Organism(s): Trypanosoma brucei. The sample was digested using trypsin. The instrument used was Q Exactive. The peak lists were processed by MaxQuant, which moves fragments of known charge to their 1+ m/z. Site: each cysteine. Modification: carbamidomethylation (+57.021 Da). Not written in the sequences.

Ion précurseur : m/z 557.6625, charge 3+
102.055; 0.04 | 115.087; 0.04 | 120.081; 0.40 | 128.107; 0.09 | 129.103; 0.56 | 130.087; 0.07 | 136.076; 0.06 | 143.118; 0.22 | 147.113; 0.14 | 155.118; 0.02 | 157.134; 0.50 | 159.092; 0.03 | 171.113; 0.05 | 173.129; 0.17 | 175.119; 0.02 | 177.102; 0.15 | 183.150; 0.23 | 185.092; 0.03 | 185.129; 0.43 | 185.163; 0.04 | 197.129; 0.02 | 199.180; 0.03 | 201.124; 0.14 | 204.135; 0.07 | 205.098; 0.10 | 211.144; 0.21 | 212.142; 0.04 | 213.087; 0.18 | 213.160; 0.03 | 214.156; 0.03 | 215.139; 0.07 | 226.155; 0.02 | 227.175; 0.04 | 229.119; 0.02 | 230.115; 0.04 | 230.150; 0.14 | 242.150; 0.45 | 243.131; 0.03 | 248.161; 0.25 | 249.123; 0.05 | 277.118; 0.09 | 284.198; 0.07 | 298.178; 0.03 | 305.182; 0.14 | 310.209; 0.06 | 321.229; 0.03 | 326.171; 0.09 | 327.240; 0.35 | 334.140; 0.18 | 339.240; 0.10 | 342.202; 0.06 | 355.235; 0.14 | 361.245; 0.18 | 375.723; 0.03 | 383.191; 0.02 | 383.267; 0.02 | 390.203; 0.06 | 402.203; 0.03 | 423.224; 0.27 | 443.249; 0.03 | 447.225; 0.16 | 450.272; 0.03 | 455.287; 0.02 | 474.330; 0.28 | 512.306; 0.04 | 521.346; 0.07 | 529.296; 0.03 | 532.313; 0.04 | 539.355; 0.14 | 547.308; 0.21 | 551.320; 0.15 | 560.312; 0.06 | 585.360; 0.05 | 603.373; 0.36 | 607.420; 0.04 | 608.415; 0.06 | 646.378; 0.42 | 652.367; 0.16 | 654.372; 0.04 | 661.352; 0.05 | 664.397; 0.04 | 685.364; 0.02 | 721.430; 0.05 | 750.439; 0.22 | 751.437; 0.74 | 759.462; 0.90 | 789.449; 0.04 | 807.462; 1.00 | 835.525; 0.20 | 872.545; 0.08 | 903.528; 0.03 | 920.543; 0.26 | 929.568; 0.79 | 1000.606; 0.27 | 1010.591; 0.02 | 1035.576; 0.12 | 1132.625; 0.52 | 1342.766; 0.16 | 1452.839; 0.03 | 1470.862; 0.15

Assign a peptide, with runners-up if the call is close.
VTKPLPDLGFELLTK
Match probability: 99%

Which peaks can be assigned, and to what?
102.055 [immonium E], 120.081 [immonium F], 129.103 [y_1-H2O], 130.087 [y_1-NH3], 147.113 [y_1], 173.129 [a_2], 201.124 [b_2], 230.150 [y_2-H2O], 248.161 [y_2], 326.171 [internal-LPD], 334.140 [internal-GFE], 339.240 [internal-KPL], 361.245 [y_3], 375.723 [y_6 2+], 383.191 [internal-PDLG], 390.203 [internal-FEL], 423.224 [internal-PLPD], 447.225 [internal-LGFE], 474.330 [y_4], 521.346 [b_5-H2O], 539.355 [b_5], 585.360 [y_5-H2O], 603.373 [y_5], 750.439 [y_6], 751.437 [b_7], 789.449 [y_7-H2O], 807.462 [y_7], 903.528 [b_9-H2O], 920.543 [y_8], 1035.576 [y_9], 1132.625 [y_10], 1342.766 [y_12], 1452.839 [y_13-H2O], 1470.862 [y_13]